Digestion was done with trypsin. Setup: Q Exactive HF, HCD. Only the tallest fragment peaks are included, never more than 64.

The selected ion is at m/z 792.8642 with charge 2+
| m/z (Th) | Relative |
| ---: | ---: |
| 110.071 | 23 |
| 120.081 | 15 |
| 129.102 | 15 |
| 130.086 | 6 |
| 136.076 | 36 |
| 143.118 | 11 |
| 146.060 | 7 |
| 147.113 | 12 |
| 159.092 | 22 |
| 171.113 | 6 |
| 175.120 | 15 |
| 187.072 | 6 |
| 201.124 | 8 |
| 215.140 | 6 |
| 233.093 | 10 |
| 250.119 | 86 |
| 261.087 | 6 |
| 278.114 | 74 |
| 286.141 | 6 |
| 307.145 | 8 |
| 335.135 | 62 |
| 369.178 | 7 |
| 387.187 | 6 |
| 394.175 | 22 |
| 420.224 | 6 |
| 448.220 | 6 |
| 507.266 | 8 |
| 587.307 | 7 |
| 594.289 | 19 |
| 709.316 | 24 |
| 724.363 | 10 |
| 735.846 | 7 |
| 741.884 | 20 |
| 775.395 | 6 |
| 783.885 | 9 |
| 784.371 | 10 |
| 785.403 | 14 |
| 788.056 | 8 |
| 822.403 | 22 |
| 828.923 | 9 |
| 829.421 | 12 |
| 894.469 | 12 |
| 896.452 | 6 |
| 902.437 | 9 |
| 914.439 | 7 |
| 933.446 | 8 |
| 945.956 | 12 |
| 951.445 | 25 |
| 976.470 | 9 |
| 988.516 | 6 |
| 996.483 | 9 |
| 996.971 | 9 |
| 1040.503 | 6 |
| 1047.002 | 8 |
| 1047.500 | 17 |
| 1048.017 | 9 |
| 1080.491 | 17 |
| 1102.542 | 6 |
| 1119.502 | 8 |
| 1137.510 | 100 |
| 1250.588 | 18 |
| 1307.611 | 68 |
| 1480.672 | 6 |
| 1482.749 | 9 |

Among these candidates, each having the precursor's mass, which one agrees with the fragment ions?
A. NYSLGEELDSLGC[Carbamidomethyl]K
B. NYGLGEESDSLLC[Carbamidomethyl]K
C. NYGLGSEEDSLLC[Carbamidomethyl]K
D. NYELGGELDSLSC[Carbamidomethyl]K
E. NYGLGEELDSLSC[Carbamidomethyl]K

NYGLGEELDSLSC[Carbamidomethyl]K (E).

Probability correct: 0.99
Fragment ions: {"y1-H2O": 129.102, "y1-NH3": 130.086, "Imm-Y": 136.076, "GL-CO internal": 143.118, "y1": 147.113, "GL internal": 171.113, "GE internal": 187.072, "SL internal": 201.124, "a2": 250.119, "b2-NH3": 261.087, "b2": 278.114, "y2": 307.145, "b3": 335.135, "y3": 394.175, "a4": 420.224, "b4": 448.220, "y4": 507.266, "y5": 594.289, "y6": 709.316, "y13++": 735.846, "y7": 822.403, "y8-H2O": 933.446, "y8": 951.445, "y9": 1080.491, "y10-H2O": 1119.502, "y10": 1137.510, "y11": 1250.588, "y12": 1307.611}